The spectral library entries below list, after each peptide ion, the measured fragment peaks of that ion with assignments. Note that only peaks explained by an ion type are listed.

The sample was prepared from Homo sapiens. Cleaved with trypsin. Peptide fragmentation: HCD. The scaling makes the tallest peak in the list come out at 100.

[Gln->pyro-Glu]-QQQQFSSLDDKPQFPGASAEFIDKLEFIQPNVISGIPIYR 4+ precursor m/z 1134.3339
120.081 15 immonium F
175.120 7 y1
212.104 36 a2
226.119 11 int(PQ)
240.099 17 b2
257.125 13 int(QQ)
311.172 34 int(PNV)
338.183 4 y2
340.161 4 a3
351.131 6 b3-NH3
368.158 32 b3
373.188 5 int(PQF)
385.184 14 int(QQQ)
424.258 7 int(PNVI)
479.191 7 b4-NH3
496.217 44 b4
501.286 2 int(KPQF)
511.291 4 int(PNVIS)
513.234 6 int(PGASAE)
531.300 8 y4-NH3
548.322 69 y4
614.858 24 y11^2+
626.263 4 b5-NH3
643.286 46 b5
661.407 4 y5
669.882 8 y12-H2O^2+
712.307 6 b6-H2O
718.427 38 y6
730.315 11 b6
805.459 74 y7
912.427 8 b8-H2O
918.544 64 y8
1017.618 15 y9
1131.651 8 y10
1211.681 5 y11-NH3
1228.710 100 y11
1325.220 4 y23^2+
1339.728 4 y12-NH3
1356.774 11 y12
1389.710 3 y37^3+
1437.777 6 y26^2+
1438.283 15 y26^2+ M+1
1459.706 5 b26^2+
1460.211 13 b26^2+ M+1
1469.848 4 y13
1513.693 5 b13
1653.820 8 b29^2+
1660.768 8 b14
1661.772 9 b14 M+1
Confidence: 0.99

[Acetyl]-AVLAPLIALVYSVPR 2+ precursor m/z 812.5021
136.076 3 immonium Y
169.098 1 int(AP)
175.120 8 y1
183.150 10 int(PL-CO)
185.129 6 a2
211.145 16 int(PL)
213.124 80 b2
213.160 4 int(VL)
255.146 5 y2-NH3
272.173 18 y2
282.182 4 int(LAP)
284.198 2 int(VLA)
298.214 22 a3
324.229 7 int(PLI)
326.209 94 b3
371.242 13 y3
395.267 17 int(LAPL)
397.246 29 b4
458.273 11 y4
494.293 4 b5
508.353 6 int(PLIAL)
579.392 2 a6
607.389 6 b6
614.378 3 y11^2+
621.338 22 y5
791.502 7 b8
833.489 19 y7
904.527 31 y8
1017.616 16 y9
1130.704 4 y10
1227.750 100 y11
1298.783 11 y12
Confidence: 0.99

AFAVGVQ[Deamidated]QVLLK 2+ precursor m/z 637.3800
120.081 25 immonium F
129.102 15 y1-H2O
130.086 4 y1-NH3
147.113 8 y1
191.117 44 a2
219.112 65 b2
228.134 13 int(AVG)
260.196 4 y2
290.149 51 b3
373.276 4 y3
375.201 19 int(FAVG)
472.350 4 y4
600.407 5 y5
729.446 17 y6
828.515 9 y7
885.538 100 y8
984.608 21 y9
1055.636 20 y10
Confidence: 0.95

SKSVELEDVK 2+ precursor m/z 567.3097
102.055 3 immonium E
129.103 100 y1-H2O
130.087 11 y1-NH3
147.113 16 y1
198.125 5 b2-H2O
199.108 4 b2-NH3
216.135 15 b2
228.171 2 y2-H2O
246.182 19 y2
285.157 4 b3-H2O
298.142 2 int(SVE-H2O)
303.169 3 b3
316.151 6 int(SVE)
343.200 3 y3-H2O
358.162 3 int(LED)
361.211 6 y3
402.241 2 b4
429.237 2 int(SVEL)
487.206 2 int(ELED)
490.254 3 y4
603.338 5 y5
714.370 1 y6-H2O
732.381 7 y6
831.451 8 y7
870.424 1 b8-H2O
900.469 3 y8-H2O
918.481 29 y8
Confidence: 0.99